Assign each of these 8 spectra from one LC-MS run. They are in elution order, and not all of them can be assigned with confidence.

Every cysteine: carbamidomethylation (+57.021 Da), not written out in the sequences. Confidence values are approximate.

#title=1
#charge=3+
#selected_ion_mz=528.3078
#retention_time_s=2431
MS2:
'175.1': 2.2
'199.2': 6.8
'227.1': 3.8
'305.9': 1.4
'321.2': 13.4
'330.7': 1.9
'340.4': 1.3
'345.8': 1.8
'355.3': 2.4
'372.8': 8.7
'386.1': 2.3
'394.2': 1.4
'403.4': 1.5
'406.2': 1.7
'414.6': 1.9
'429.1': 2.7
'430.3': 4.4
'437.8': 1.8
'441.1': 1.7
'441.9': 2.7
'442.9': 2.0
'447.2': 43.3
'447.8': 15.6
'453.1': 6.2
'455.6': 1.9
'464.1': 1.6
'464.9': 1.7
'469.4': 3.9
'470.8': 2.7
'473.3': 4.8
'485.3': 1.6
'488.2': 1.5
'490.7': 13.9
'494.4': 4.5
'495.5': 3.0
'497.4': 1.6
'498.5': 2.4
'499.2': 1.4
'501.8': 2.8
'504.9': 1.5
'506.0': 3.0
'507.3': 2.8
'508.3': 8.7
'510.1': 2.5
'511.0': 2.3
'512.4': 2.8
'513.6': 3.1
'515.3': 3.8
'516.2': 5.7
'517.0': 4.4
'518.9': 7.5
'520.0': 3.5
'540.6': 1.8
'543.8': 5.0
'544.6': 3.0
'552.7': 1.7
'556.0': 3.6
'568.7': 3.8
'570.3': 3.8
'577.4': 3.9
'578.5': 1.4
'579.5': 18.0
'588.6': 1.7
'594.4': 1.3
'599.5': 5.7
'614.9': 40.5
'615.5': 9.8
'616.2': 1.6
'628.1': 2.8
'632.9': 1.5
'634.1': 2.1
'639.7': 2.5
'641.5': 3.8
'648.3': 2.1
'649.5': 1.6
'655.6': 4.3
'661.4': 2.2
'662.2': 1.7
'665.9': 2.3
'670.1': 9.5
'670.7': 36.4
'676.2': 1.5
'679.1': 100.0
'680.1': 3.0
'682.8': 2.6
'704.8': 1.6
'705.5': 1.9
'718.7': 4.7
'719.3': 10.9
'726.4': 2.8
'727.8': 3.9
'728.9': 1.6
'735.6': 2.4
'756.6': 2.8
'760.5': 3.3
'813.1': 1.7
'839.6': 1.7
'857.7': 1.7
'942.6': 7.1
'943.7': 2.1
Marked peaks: y6^2 = 321.2; y4 = 386.1; b5 = 469.4; y10^2 = 508.3; y6 = 641.5; b15^2 = 719.3; b8 = 726.4; y7 = 756.6; b10 = 942.6; b10 M+1 = 943.7
Putative peptide: RLGAAVSATDVRPAAK
Confidence: 0.70

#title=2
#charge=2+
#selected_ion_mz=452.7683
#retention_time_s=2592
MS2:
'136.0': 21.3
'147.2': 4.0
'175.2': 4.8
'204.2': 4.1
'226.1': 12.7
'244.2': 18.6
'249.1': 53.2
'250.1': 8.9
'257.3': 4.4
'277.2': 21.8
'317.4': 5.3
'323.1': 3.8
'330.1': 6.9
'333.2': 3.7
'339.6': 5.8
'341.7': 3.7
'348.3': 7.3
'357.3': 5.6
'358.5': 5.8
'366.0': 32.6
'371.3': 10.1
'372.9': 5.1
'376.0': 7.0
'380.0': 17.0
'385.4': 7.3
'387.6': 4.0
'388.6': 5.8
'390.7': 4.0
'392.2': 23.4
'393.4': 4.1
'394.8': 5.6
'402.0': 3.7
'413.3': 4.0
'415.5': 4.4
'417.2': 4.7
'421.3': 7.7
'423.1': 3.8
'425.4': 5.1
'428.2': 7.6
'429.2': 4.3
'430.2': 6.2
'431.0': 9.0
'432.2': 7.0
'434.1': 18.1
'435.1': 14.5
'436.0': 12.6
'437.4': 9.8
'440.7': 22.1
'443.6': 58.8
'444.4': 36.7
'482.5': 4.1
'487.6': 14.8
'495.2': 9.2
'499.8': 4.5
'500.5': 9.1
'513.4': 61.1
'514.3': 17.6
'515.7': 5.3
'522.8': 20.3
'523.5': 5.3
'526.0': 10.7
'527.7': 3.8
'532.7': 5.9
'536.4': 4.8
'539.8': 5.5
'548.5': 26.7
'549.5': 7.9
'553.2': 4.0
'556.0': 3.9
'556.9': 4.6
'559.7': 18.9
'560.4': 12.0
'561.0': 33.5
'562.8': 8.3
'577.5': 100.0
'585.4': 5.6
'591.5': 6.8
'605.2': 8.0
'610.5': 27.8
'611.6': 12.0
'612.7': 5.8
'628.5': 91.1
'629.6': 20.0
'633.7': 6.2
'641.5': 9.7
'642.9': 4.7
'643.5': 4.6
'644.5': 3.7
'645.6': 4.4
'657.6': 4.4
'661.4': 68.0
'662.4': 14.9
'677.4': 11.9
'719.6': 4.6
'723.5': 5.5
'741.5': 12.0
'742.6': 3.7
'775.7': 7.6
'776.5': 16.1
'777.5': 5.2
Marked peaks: y1 = 147.2; y2-18 = 226.1; y2 = 244.2; a2 = 249.1; b2 = 277.2; y3 = 357.3; b3 = 392.2; b3 M+1 = 393.4; parent-18^2 = 443.6; y4 = 513.4; y4 M+1 = 514.3; b4 = 548.5; b4 M+1 = 549.5; y5 = 628.5; y5 M+1 = 629.6; b5 = 661.4; b5 M+1 = 662.4; y6-18 = 723.5; y6 = 741.5; y6 M+1 = 742.6
Putative peptide: YLDRLPK
Confidence: 0.90
Elemental formula: C42H69N11O11
Error: +4.7 ppm
Explained intensity: 40%

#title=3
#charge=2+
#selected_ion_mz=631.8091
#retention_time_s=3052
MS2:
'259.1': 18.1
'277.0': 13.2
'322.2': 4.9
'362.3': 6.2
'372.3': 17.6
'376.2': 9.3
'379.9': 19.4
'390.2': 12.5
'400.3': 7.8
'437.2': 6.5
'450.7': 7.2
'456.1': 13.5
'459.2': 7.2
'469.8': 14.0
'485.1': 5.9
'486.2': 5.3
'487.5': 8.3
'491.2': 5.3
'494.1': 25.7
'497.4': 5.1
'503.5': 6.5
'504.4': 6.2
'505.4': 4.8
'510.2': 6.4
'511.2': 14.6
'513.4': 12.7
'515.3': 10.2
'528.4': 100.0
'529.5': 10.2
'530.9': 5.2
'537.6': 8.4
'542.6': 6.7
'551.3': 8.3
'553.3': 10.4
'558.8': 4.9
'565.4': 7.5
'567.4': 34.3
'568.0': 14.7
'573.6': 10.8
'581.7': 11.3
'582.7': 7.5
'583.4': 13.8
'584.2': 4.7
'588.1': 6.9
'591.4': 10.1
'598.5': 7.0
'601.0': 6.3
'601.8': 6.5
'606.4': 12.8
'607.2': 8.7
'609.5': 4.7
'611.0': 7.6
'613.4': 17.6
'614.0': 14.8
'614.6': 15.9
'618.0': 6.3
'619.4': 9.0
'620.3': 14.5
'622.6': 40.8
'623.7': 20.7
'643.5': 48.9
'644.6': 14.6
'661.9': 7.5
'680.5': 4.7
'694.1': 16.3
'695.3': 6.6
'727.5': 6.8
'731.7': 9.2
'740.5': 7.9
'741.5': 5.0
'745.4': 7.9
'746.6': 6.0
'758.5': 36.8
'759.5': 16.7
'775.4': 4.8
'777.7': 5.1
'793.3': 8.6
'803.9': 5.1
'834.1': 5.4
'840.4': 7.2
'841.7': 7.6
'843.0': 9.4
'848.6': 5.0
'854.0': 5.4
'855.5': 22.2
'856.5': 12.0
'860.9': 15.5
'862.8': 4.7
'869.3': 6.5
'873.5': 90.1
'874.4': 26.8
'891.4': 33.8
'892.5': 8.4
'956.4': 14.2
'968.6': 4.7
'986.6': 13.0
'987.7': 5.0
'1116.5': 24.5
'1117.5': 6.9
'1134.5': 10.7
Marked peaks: b2 = 277.0; y5^2 = 322.2; a3 = 362.3; y3 = 372.3; y6^2 = 379.9; b3 = 390.2; y4 = 528.4; y4 M+1 = 529.5; y9^2 = 567.4; b5 = 620.3; parent-18^2 = 622.6; y5 = 643.5; y5 M+1 = 644.6; y6-18 = 740.5; y6 = 758.5; y6 M+1 = 759.5; y7-18 = 855.5; y7-18 M+1 = 856.5; y7 = 873.5; y7 M+1 = 874.4; b7 = 891.4; b7 M+1 = 892.5; y8-18 = 968.6; y8 = 986.6; y8 M+1 = 987.7; b9 = 1116.5; b9 M+1 = 1117.5
Putative peptide: (ac)-SFIDDDRPQK
Confidence: 0.95
Elemental formula: C54H83N15O20
Error: +7.7 ppm
Explained intensity: 50%

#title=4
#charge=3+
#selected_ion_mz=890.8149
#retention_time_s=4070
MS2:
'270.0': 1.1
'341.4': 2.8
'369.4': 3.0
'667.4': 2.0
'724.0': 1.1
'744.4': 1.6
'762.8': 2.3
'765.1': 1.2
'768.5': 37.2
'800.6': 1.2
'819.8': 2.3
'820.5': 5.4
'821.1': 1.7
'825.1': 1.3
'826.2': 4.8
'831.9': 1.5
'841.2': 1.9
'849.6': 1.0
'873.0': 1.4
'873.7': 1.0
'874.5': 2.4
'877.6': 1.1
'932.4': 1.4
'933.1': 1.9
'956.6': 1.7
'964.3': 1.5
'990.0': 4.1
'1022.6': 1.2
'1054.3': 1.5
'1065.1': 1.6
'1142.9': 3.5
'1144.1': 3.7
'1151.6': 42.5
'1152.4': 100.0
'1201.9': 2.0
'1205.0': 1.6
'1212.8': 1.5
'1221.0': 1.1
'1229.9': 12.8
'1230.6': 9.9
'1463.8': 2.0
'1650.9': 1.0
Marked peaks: b4 = 369.4; y21^3 = 768.5; y23^3 = 820.5; y21^2 = 1151.6; y23^2 = 1229.9; y13 = 1463.8
Putative peptide: VLGVPVEIVDADHQNKPDIASNIAR
Confidence: 0.90
Elemental formula: C116H192N34O38
Error: +3.4 ppm
Explained intensity: 37%

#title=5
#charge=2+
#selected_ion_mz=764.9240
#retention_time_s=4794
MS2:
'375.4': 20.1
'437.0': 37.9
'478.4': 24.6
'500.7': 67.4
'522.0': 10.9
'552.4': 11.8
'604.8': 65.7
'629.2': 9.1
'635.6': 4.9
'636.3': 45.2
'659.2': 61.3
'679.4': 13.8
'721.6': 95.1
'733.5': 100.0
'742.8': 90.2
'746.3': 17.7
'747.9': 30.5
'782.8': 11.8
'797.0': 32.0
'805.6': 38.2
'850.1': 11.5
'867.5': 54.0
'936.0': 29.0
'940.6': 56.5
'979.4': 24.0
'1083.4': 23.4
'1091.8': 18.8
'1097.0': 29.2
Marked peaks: nothing assigned
Putative peptide: not identified

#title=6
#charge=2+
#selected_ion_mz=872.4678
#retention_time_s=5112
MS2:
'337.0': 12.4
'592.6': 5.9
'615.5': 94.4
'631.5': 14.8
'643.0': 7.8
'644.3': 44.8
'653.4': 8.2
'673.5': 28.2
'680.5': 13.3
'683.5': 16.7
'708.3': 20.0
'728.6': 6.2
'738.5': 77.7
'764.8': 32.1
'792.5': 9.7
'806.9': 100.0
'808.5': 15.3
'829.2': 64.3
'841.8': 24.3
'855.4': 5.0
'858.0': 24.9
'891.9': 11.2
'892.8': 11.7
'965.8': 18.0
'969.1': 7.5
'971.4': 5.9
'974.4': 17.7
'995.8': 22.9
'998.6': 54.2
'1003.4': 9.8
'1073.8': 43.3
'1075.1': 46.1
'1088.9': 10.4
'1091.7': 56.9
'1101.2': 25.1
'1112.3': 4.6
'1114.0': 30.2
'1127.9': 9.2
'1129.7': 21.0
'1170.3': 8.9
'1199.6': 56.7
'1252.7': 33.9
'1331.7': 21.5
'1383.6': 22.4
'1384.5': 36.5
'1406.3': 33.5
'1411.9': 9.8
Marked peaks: nothing assigned
Putative peptide: unassigned

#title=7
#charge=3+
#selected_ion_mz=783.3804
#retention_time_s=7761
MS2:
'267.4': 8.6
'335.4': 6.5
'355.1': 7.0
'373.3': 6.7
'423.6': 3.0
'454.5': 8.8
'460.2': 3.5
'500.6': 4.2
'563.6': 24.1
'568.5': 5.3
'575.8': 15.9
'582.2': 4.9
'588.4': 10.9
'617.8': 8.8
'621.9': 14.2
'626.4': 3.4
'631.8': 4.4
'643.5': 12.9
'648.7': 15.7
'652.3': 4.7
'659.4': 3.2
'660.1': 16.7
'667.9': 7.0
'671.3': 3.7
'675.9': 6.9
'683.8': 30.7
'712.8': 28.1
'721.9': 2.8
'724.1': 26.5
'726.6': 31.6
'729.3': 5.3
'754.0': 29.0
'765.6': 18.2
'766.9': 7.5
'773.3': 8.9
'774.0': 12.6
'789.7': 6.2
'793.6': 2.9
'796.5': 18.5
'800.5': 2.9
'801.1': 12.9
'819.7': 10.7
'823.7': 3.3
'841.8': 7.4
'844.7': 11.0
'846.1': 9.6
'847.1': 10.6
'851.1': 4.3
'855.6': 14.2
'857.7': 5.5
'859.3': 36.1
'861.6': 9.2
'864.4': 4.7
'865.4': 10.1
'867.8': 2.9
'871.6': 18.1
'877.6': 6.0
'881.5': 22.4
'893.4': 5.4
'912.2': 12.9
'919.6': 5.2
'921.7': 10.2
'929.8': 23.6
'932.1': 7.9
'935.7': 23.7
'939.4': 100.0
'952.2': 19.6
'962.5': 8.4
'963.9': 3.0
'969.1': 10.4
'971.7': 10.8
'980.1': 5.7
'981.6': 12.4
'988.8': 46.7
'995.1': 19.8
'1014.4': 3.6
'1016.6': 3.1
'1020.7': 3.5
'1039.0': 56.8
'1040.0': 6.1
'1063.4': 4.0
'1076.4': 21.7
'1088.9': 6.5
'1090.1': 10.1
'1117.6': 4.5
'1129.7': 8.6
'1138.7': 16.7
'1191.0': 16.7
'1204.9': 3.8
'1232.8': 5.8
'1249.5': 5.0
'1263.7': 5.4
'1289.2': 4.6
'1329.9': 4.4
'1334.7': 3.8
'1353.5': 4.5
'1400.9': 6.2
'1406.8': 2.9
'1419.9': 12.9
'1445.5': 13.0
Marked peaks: y3 = 335.4; b4-18 = 355.1; b4 = 373.3; b12^2 = 667.9; y13^2 = 724.1; b8 = 773.3; b15^2 = 800.5; y15^2 = 846.1; b16^2 = 851.1; y9 = 877.6; y16^2 = 881.5; y17^2 = 939.4; y18^2 = 988.8; y10 = 1014.4; y19^2 = 1039.0; b12 = 1334.7
Putative peptide: GDVTVDADEYIRHGATIEAMGK
Confidence: 0.50
Could also be: GDVTVDADEYIRHGATLEAMGK (confidence 0.50)
The I/L forms fit the peaks equally well.

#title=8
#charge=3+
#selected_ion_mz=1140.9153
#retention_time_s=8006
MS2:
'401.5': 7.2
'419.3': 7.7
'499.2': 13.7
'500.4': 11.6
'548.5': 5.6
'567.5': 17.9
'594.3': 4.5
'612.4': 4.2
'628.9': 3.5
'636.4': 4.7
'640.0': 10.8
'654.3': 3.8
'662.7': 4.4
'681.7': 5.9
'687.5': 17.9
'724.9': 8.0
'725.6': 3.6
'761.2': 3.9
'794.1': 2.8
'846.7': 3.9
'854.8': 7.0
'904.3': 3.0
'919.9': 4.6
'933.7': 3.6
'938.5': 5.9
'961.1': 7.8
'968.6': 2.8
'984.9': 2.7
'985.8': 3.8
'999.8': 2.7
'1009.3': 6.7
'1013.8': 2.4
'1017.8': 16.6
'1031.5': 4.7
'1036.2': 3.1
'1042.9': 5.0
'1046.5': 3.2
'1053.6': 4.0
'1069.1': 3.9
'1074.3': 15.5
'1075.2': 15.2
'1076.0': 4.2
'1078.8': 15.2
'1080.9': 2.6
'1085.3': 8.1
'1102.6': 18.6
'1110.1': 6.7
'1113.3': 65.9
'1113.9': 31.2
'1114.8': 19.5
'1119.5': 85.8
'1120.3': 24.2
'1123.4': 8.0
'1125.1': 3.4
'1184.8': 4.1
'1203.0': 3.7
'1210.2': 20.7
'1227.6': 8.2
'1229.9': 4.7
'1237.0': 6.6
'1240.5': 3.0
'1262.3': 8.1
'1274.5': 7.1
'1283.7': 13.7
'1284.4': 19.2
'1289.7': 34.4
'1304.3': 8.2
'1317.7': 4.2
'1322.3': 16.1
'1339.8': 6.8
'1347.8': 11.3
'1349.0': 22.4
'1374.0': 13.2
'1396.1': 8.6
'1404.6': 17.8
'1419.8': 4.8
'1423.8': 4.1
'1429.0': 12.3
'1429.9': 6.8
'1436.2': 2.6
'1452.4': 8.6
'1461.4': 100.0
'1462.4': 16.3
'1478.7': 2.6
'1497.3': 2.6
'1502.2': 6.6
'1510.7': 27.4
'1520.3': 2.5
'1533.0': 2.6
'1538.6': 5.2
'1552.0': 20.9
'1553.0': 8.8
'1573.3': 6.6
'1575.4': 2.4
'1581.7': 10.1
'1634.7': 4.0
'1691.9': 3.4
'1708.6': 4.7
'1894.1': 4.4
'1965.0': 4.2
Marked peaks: nothing assigned
Putative peptide: none found

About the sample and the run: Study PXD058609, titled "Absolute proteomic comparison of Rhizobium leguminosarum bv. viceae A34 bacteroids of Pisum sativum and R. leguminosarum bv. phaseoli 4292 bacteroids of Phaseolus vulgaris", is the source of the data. Bacteroids purified from nodules, proteins acetone-precipitated, reduced, alkylated, digested with trypsin/Lys-C, spiked with Hi3 Phos B standard; nanoACQUITY UPLC 100 min gradient, LTQ-Orbitrap. Conditions of this sample: material: root nodule bacteroids. The digestion used trypsin. For these measurements the instrument was LTQ Orbitrap and fragmentation was done by CID. Fragment m/z values are accurate only to about 0.5.